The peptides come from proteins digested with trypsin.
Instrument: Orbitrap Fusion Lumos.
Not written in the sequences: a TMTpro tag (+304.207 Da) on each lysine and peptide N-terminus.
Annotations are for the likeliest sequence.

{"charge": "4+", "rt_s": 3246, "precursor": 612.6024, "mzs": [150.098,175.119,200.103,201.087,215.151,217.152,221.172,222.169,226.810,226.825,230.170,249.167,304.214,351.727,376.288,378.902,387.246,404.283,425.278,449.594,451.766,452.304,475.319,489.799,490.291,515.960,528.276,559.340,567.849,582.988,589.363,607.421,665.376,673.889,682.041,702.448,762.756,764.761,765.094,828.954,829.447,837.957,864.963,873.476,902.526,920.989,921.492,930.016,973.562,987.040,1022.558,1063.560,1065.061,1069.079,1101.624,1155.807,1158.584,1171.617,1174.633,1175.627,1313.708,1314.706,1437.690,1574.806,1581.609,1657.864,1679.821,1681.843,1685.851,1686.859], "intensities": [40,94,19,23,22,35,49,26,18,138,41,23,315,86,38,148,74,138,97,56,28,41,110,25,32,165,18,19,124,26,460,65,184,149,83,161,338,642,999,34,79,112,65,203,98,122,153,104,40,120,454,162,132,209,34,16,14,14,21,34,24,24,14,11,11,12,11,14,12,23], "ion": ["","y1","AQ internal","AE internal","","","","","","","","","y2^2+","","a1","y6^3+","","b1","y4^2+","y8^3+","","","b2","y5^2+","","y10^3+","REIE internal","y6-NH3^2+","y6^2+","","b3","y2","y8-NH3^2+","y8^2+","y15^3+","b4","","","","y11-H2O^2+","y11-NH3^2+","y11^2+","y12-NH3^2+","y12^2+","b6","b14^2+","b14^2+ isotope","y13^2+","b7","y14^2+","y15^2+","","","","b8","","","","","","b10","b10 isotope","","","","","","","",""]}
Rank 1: VANLAEAQPDREIEKR (prob. 0.99)
Mods: only the fixed ones | Formula: C93[13C]14H181N27[15N]4O33 | Monoisotopic mass: 2446.3789 Da | Explained intensity: 55% | Neutral mass: 2446.380 Da